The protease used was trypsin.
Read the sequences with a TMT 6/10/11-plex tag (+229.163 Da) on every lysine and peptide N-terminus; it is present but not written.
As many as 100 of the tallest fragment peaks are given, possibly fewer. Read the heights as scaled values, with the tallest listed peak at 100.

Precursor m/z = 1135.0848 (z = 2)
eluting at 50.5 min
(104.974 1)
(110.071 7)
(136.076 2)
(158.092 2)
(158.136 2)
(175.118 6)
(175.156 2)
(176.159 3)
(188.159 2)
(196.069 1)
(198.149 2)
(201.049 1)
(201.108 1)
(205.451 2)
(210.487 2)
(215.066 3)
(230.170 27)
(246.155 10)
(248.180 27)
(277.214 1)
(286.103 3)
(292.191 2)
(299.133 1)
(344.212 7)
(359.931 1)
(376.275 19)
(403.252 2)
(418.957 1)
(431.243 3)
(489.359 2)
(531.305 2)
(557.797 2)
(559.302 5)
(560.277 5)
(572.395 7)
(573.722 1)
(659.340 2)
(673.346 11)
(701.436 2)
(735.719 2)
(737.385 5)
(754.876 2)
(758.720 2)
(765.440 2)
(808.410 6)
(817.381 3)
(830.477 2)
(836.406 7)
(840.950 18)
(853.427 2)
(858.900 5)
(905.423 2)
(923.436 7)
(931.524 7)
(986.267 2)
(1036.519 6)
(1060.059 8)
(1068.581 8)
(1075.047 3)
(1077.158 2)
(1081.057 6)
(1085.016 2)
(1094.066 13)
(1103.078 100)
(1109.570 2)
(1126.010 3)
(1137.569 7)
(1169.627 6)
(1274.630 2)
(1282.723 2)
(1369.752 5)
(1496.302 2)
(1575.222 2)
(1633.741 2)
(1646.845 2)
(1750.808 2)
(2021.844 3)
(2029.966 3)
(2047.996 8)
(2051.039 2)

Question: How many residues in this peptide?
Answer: It contains 15 residues.

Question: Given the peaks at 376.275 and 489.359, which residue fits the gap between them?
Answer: Measured gap 113.084 versus residue mass 113.084: a match to leucine or isoleucine (L/I).

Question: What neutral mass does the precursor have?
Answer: The value is 2268.155 Da, the product of (m/z − 1.00728) and 2.

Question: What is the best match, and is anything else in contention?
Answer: NSQNYSLTHTEEM[+15.9949]IK, near certain

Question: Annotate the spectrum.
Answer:
1103.078,parent-CH4SO++
230.170,whole tag
376.275,y1+
673.346,b4+
1068.581,y7-CH4SO+
923.436,b6+
1137.569,b8+
836.406,b5+
931.524,y6-CH4SO+
572.395,y3-CH4SO+
110.071,imm(H)
344.212,b1+
1036.519,b7+
1169.627,y8-CH4SO+
808.410,a5+
1369.752,y10-CH4SO+
559.302,b3+
431.243,b2+
817.381,b12++
701.436,y4-CH4SO+
765.440,y4+
830.477,y5-CH4SO+
1633.741,b12+
489.359,y2+
1274.630,b9+
531.305,a3+
1282.723,y9-CH4SO+
136.076,imm(Y)
1646.845,y12-CH4SO+
1109.570,a8+
403.252,a2+
557.797,y7-H2O++
905.423,b6-H2O+

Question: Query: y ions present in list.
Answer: y1, y2 and y4.